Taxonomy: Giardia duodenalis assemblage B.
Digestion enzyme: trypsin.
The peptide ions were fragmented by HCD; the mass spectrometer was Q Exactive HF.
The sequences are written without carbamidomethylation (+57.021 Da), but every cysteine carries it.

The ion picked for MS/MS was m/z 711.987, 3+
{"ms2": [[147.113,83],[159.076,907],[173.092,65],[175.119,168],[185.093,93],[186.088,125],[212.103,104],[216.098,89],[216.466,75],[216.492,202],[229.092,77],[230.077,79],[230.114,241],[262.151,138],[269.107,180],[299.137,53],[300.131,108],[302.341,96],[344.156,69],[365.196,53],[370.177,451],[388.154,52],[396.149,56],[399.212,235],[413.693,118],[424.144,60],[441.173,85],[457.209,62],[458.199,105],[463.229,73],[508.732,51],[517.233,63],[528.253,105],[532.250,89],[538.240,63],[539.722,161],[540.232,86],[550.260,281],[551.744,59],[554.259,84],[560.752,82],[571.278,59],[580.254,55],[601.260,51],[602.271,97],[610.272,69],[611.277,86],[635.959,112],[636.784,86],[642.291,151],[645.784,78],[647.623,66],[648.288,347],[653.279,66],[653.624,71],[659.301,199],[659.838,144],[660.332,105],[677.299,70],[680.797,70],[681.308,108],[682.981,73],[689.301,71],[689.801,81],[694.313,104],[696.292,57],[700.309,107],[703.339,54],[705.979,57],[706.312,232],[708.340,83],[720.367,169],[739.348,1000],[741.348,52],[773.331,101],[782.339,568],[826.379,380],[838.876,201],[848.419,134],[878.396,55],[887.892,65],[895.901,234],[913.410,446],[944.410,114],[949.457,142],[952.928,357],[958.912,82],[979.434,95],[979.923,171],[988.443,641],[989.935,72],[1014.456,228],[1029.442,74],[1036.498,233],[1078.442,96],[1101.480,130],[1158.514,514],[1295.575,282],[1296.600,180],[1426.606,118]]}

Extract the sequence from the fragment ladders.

The precursor is at m/z 711.987, its charge is 3+, and its neutral mass is 2132.939 Da.

Starting from water plus a proton (19.018), the y series reads from the C-terminus:
y1 175.119: +156.101 = R
y2 262.151: +87.032 = S
y3 399.212: +137.061 = H
y4 528.253: +129.041 = E
y5 642.291: +114.038 = N
y6 739.348: +97.057 = P
y7 826.379: +87.031 = S
y8 913.410: +87.031 = S
y9 1014.456: +101.046 = T
y10 1101.480: +87.024 = S
y11 1158.514: +57.034 = G
y12 1295.575: +137.061 = H
y13 1426.606: +131.031 = M
How far from the last y ion to MH+? 707.34 = an unresolved gap

The b series is read from the N-terminus and starts from a proton (1.007):
b2 159.076: +158.069 = a gap (could be A + S, or G + T, in either order)
b3 230.114: +71.038 = A
b4 344.156: +114.042 = N
b5 458.199: +114.043 = N
b6 571.278: +113.079 = L/I
b7 708.340: +137.062 = H

Reading, N- to C-terminus: [gap 158.069]ANNLHMHGSTSSPNEHSR (unresolved stretches are given as masses). Any L could be I.

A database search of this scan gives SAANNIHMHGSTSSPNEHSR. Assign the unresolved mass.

SA weighs 158.069, for the gap of 158.069.
The peptide's calculated mass is 2132.941 Da.

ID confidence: 0.99
Fragment annotation: 175.119: y1, 262.151: y2, 399.212: y3, 528.253: y4, 642.291: y5, 739.348: y6, 370.177: y6++, 826.379: y7, 413.693: y7++, 913.410: y8, 457.209: y8++, 1014.456: y9, 1101.480: y10, 1158.514: y11, 1295.575: y12, 648.288: y12++, 1426.606: y13, 782.339: y14++, 838.876: y15++, 895.901: y16++, 952.928: y17++, 988.443: y18++, 659.301: y18+++, 682.981: y19+++, 159.076: b2, 230.114: b3, 344.156: b4, 458.199: b5, 571.278: b6, 708.340: b7, 517.233: b10++, 560.752: b11++, 611.277: b12++, 773.331: y14-H2O++, 944.410: y17-NH3++, 979.434: y18-H2O++, 979.923: y18-NH3++, 212.103: b3-H2O, 441.173: b5-NH3, 554.259: b6-NH3, 551.744: b11-H2O++, 602.271: b12-H2O++, 645.784: b13-H2O++, 689.301: b14-H2O++, 689.801: b14-NH3++, 705.979: prec-H2O+++, 706.312: prec-NH3+++, 185.093: int(SP), 186.088: int(AN), 229.092: int(NN), 269.107: int(HM), 299.137: int(SPN), 300.131: int(ANN), 365.196: int(NIH)
Another precursor seems to contribute: ATSQSTQGISSSNR, 2+, precursor 712.34. Ions: 173.092: b2, 463.229: y4, 550.260: y5, 720.367: y7, 848.419: y8, 1036.498: y10